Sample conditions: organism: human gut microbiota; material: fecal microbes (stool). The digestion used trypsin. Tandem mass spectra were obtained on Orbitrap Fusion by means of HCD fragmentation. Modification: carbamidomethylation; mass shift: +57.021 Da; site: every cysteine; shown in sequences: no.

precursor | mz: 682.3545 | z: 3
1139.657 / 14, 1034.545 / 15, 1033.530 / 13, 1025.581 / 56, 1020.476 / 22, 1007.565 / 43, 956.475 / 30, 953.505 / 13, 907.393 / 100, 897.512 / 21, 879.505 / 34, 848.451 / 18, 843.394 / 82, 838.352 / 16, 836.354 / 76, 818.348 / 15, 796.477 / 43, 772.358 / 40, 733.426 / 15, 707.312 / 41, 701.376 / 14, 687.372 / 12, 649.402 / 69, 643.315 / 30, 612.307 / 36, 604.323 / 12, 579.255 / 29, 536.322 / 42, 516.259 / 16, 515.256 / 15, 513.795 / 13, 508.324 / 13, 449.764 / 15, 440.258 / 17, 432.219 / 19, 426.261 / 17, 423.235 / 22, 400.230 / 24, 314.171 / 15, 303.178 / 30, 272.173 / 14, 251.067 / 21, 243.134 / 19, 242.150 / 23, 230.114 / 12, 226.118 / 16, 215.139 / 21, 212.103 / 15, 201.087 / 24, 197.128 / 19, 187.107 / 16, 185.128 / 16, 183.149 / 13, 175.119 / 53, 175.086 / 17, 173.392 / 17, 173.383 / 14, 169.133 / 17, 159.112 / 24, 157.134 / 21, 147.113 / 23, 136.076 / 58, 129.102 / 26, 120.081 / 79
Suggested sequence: SVVHILFTQIAEQM[Oxidation]EQR, probability 99%
Theoretical neutral mass: 2044.0412 Da
Bonds covered: 14 of 16
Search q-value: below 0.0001
Precursor neutral mass: 2044.042 Da
Annotated peaks:
| m/z | ion |
|---|---|
| 120.081 | F immonium |
| 157.134 | internal IA-CO |
| 159.112 | a2 |
| 175.119 | y1 |
| 185.128 | internal IA |
| 187.107 | b2 |
| 201.087 | internal AE |
| 212.103 | internal TQ-H2O |
| 230.114 | internal TQ |
| 242.150 | internal QI |
| 303.178 | y2 |
| 314.171 | internal IAE |
| 423.235 | b4 |
| 432.219 | y3 |
| 440.258 | b8-H2O²⁺ |
| 508.324 | a5 |
| 515.256 | y4-CH4SO |
| 536.322 | b5 |
| 579.255 | y4 |
| 643.315 | y5-CH4SO |
| 649.402 | b6 |
| 707.312 | y5 |
| 772.358 | y6-CH4SO |
| 796.477 | b7 |
| 818.348 | y6-H2O |
| 836.354 | y6 |
| 843.394 | y7-CH4SO |
| 879.505 | b8-H2O |
| 897.512 | b8 |
| 907.393 | y7 |
| 956.475 | y8-CH4SO |
| 1007.565 | b9-H2O |
| 1020.476 | y8 |
| 1025.581 | b9 |